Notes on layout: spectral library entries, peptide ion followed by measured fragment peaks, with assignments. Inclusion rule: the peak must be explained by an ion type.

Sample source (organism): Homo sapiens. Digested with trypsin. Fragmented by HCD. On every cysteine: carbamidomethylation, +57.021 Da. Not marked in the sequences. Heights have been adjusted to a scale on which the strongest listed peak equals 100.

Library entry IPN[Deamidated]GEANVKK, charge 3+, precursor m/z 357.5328
129.103 79.74 = y1-H2O
130.087 23.87 = y1-NH3
147.113 41.30 = y1
173.056 8.42 = internal N[Deamidated]G
183.150 5.04 = a2
186.088 4.81 = internal AN
211.144 4.53 = b2
213.087 12.32 = internal PN[Deamidated]
228.171 5.31 = internal VK
270.109 7.57 = internal PN[Deamidated]G
275.208 30.98 = y2
302.098 6.68 = internal N[Deamidated]GE
319.839 100.00 = y9+++
373.213 11.04 = y7++
374.276 26.61 = y3
399.152 22.65 = internal PN[Deamidated]GE
421.722 22.50 = y8-H2O++
430.729 57.52 = y8++
470.249 12.11 = y9-H2O++
479.256 80.43 = y9++
488.322 22.96 = y4
559.360 27.59 = y5
584.235 20.68 = internal PN[Deamidated]GEAN
745.418 30.46 = y7
860.451 65.65 = y8
ID confidence: 99%